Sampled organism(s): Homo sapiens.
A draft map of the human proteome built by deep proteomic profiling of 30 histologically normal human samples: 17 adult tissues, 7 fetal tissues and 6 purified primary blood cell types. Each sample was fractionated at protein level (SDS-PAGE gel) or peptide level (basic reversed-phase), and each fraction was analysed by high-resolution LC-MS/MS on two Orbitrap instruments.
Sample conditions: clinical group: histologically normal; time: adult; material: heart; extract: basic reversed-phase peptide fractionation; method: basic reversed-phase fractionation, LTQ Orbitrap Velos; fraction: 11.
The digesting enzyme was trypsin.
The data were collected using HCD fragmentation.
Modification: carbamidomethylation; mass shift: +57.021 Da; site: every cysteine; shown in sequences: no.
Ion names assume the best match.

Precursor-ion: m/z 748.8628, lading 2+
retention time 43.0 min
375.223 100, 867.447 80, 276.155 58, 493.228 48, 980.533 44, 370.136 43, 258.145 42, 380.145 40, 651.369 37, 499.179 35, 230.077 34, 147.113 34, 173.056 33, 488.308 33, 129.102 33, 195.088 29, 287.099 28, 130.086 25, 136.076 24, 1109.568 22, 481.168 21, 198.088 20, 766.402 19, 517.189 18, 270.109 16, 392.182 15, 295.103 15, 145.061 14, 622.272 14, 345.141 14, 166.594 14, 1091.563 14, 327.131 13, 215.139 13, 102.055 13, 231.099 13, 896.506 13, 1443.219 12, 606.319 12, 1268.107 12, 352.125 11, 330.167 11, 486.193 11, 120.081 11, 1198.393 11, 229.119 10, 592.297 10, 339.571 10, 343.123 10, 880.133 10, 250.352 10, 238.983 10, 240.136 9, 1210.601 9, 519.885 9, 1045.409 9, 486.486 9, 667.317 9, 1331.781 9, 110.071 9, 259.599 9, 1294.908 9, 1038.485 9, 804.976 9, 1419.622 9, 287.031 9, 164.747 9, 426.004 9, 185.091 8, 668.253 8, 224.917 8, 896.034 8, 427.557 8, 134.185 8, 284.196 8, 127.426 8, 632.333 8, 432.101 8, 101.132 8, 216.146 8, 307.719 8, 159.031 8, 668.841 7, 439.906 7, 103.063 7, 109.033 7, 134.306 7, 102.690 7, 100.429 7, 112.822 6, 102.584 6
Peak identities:
147.113 → y1 +K
276.155 → y2 +E
375.223 → y3 +V
488.308 → y4 +I
651.369 → y5 +Y
766.402 → y6 +N(deam)
867.447 → y7 +T
980.533 → y8 +I
1109.568 → y9 +E
173.056 → b2 +DG
230.077 → b3 +G
287.099 → b4 +G
517.189 → b6 +TE
129.102 → y1-H2O
130.086 → y1-NH3
258.145 → y2-H2O
1091.563 → y9-H2O
370.136 → b5-H2O
499.179 → b6-H2O
145.061 → a2
215.139 → internal-IT
229.119 → internal-VE
231.099 → internal-TE
330.167 → internal-ITN(deam)
345.141 → internal-GGTE
380.145 → internal-TN(deam)Y
392.182 → internal-N(deam)YI
493.228 → internal-ITN(deam)Y
102.055 → imm E
136.076 → imm Y
Interpretation: DGGGTEITN(deam)YIVEK
Chance of being right: 99%
PTMs: deamidation on N9; Elemental formula: C64H101N15O26; Calculated monoisotopic mass: 1495.7042 Da; Precursor mass error: +4.6 ppm; Share of listed intensity explained: 61%; Cleavages seen: 12 of 13; Source protein: Titin (TTN, Q8WZ42); Taxon: Homo sapiens; Order not shown by the fragments: D1-G2